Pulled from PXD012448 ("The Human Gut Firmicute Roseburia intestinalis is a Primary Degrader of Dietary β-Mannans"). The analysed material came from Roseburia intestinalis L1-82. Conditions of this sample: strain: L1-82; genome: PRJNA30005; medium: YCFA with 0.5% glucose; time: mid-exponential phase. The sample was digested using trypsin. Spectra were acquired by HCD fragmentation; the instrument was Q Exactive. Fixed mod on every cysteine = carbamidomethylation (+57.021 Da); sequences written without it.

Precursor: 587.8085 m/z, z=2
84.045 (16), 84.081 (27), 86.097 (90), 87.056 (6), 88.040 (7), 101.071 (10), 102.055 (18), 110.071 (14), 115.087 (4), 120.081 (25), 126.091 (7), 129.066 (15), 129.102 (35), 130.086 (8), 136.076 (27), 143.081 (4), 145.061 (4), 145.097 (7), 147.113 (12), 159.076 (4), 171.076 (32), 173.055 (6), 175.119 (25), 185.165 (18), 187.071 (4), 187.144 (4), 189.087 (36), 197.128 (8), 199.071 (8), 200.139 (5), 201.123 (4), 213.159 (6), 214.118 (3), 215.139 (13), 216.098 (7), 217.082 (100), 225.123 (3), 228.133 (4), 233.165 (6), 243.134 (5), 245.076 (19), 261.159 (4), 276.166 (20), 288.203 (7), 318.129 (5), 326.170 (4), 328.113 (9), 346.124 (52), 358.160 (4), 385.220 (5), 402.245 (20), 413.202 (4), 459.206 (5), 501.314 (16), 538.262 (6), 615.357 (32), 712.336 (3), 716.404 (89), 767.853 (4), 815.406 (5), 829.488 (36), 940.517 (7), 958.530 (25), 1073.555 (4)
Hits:
- TDELTNVNLR 99%
Chemical formula: C48H83N15O19; Error: +3.0 ppm; Bond coverage: 9 of 9; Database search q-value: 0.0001; Neutral mass: 1173.602 Da
Peak labels: 84.05 [immonium E-H2O], 86.10 [immonium L/I], 87.06 [immonium N], 88.04 [immonium D], 102.06 [immonium E], 175.12 [y1], 187.14 [internal LT-CO], 189.09 [a2], 197.13 [internal LT-H2O], 199.07 [b2-H2O], 200.14 [internal NL-CO], 214.12 [internal NV], 215.14 [internal LT], 216.10 [internal TN], 217.08 [b2], 225.12 [internal EL-H2O], 228.13 [internal NL], 243.13 [internal EL], 245.08 [internal DE], 288.20 [y2], 318.13 [a3], 328.11 [b3-H2O], 346.12 [b3], 358.16 [internal DEL], 385.22 [y3-NH3], 402.25 [y3], 459.21 [b4], 501.31 [y4], 615.36 [y5], 716.40 [y6], 829.49 [y7], 940.52 [y8-H2O], 958.53 [y8], 1073.56 [y9]